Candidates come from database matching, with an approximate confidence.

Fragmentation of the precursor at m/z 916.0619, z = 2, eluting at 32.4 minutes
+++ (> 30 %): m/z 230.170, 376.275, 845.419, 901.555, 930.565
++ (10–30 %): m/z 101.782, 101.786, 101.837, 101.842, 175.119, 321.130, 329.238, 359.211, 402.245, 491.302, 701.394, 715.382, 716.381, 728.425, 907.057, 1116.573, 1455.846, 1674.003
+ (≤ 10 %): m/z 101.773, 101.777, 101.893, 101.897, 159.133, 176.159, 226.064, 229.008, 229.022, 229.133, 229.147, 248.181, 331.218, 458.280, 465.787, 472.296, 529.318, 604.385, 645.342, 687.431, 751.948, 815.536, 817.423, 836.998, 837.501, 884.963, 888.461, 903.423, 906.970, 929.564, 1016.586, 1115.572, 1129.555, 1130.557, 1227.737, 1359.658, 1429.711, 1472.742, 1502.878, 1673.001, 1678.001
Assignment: [+229.1629]-VEK[+229.1629]DPSLLDK[+229.1629]
ID confidence: 99%
Mods: a TMT 6/10/11-plex tag on the N-terminus, a TMT 6/10/11-plex tag on K3 and a TMT 6/10/11-plex tag on K10; Calculated monoisotopic mass: 1830.1071 Da; Share of listed intensity explained: 53%; Bonds covered: 7 of 9; Protein match: Adenosylhomocysteinase (ahcY, A0A6P1ZNC1); Observed mass: 1830.109 Da
Fragment ions:
230.17 tag ion
329.24 b1
376.28 y1
458.28 b2
491.30 y2
604.39 y3
728.43 b9++
751.95 y9++
815.54 b3
901.56 y6
907.06 parent-H2O++
930.57 b4
1016.59 y7
1227.74 b7
1455.85 b9
1502.88 y9
Probable co-eluting peptide: [+229.1629]-ELGGEPTTDLADQVR [z=2] - y1 175.12, y3 402.25, b2 472.30, b3 529.32, y6 701.39, b5 715.38, y10 1115.57, b9 1129.56

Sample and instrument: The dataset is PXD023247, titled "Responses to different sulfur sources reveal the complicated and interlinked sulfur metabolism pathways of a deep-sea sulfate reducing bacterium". The sample derives from Oceanidesulfovibrio marinus. Experimental condition: run type: fraction series; strain: CS1; material: cells. Digest: trypsin. The instrument in this experiment was Q Exactive Plus; ions were fragmented by HCD.